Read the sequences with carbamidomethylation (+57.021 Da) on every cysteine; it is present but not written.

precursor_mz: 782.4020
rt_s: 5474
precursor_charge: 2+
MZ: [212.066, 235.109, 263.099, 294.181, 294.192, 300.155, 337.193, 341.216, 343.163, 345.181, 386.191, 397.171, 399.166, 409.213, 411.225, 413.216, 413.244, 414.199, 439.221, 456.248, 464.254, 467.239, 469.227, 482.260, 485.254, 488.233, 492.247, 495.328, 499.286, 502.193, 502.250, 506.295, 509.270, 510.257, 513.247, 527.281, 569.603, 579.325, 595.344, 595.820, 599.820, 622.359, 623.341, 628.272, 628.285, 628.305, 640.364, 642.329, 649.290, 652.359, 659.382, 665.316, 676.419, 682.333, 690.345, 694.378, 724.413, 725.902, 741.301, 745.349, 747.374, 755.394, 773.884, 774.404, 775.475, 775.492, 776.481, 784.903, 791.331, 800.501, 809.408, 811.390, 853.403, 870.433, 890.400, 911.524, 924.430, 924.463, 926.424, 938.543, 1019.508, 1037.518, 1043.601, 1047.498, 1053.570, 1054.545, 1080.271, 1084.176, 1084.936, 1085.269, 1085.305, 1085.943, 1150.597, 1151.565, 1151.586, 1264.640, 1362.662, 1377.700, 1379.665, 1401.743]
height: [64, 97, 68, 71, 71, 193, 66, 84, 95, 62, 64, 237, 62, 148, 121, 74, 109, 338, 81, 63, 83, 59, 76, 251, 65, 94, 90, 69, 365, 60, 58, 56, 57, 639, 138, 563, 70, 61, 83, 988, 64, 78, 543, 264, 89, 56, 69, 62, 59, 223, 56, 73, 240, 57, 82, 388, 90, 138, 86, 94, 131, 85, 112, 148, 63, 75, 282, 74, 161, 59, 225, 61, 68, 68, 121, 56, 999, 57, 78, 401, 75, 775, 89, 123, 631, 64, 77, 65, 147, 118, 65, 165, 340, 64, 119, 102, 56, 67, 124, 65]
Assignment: ALDNLLDDALTDFK
Confidence: 0.99
Modified residues: none
Calculated mass: 1562.7828 Da
Backbone bonds with an ion: 11 of 13
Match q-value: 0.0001
Precursor neutral mass: 1562.789 Da
Assignments:
mz,ion
924.430,y8
1037.518,y9
510.257,y4
527.281,b5
623.341,y5
694.378,y6
499.286,a5
1150.597,y10
414.199,b4
397.171,b4-NH3
809.408,y7
300.155,b3
409.213,y3
1379.665,y12
773.884,precursor-NH3²⁺
1264.640,y11
343.163,internal LDN
492.247,y4-H2O
755.394,b7
341.216,internal NLL
690.345,y12²⁺
622.359,b6-H2O
1019.508,y9-H2O
294.181,y2
640.364,b6
853.403,b8-NH3
870.433,b8
1054.545,b10
456.248,internal LDNL
509.270,b5-H2O
1362.662,y12-NH3

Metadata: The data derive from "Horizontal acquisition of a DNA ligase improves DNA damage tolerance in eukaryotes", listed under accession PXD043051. Organism(s): Adineta vaga. Experimental condition: material: whole animal soluble protein extract. Digest: trypsin. The peptides were measured on timsTOF Pro.